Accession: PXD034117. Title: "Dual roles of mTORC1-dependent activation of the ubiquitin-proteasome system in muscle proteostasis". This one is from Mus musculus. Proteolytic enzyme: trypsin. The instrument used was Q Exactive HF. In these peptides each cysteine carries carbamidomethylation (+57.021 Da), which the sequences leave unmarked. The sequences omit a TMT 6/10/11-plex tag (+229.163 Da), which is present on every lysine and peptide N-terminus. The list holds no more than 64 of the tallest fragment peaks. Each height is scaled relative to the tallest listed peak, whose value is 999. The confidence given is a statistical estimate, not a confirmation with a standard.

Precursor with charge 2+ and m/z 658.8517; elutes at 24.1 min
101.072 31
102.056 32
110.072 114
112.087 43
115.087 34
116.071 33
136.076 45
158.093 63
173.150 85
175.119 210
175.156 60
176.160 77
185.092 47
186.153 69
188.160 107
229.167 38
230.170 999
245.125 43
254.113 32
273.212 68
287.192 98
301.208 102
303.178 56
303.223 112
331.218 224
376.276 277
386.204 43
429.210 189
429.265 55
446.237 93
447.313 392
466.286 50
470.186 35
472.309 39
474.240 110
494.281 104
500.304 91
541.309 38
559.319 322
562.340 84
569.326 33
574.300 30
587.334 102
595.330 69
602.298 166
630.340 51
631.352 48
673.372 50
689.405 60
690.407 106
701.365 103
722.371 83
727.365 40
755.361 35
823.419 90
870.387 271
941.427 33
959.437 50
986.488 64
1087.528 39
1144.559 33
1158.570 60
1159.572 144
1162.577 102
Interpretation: TYTCDAK [99%]
Modified residues: only the fixed ones; Monoisotopic mass: 1315.6848 Da; Precursor error: +3.1 ppm; Intensity explained: 45%; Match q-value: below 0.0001; Measured neutral mass: 1315.689 Da
Peak identities: 230.170: whole tag, 447.313: y2, 376.276: y1, 870.387: b5, 331.218: b1, 303.223: a1, 494.281: b2, 823.419: y5, 562.340: y3, 722.371: y4, 595.330: b3, 986.488: y6, 466.286: a2, 136.076: imm Y, 727.365: a4, 755.361: b4, 941.427: b6